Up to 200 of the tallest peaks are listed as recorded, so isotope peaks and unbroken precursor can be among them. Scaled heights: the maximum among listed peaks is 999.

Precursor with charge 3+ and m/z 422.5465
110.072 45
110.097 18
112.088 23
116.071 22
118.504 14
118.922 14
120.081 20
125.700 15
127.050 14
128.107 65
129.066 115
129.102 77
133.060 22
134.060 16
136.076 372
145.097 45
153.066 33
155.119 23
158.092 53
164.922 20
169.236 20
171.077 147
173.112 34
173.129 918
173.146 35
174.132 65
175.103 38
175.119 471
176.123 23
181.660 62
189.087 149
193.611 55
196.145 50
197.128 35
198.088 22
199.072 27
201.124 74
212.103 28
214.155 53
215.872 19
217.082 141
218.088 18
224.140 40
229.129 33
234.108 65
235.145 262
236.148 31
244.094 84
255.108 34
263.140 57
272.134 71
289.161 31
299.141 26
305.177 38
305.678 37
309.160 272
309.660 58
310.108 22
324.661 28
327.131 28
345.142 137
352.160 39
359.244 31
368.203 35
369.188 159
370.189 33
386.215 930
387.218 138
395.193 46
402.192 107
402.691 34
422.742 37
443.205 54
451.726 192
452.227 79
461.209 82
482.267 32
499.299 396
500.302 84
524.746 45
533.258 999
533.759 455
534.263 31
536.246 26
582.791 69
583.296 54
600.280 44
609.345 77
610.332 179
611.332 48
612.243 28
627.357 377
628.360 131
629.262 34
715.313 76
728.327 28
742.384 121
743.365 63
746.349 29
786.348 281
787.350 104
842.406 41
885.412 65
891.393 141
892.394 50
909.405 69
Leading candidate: TVYVADRGNDR
Reliability: 99%
Molecular formula: C52H84N18O19
Bonds covered: 7 of 10
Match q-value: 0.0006
Species: Mycobacterium tuberculosis
Precursor neutral mass: 1264.618 Da
Order taken from the database: A5-D6, G8-D10
Explained peaks: 112.088 (immonium R-17), 136.076 (immonium Y), 158.092 (y1-17), 173.129 (a2), 174.132 (a2 isotope), 175.119 (y1), 176.123 (y1 isotope), 201.124 (b2), 235.145 (internal VY-28), 236.148 (internal VY-28 isotope), 263.140 (internal VY), 272.134 (y2-18), 309.160 (y5^2), 309.660 (y5^2 isotope), 402.192 (y7^2), 402.691 (y7^2 isotope), 443.205 (y4-18), 451.726 (y8^2), 452.227 (y8^2 isotope), 461.209 (y4), 524.746 (y9-17^2), 533.258 (y9^2), 533.759 (y9^2 isotope), 534.263 (y9^2 2nd isotope), 582.791 (y10^2), 583.296 (y10^2 isotope), 600.280 (y5-17), 715.313 (y6-17), 786.348 (y7-17), 787.350 (y7-17 isotope), 885.412 (y8-17)
Further peaks fit a co-eluting peptide: TDQLPNR/2 at m/z 422.22, with 217.082 (b2), 289.161 (y2), 345.142 (b3), 386.215 (y3), 499.299 (y4), 627.357 (y5), 742.384 (y6)

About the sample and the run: The sample under study is from Mycobacterium tuberculosis H37Rv. For digestion, trypsin was used. Spectra were acquired on Orbitrap Eclipse.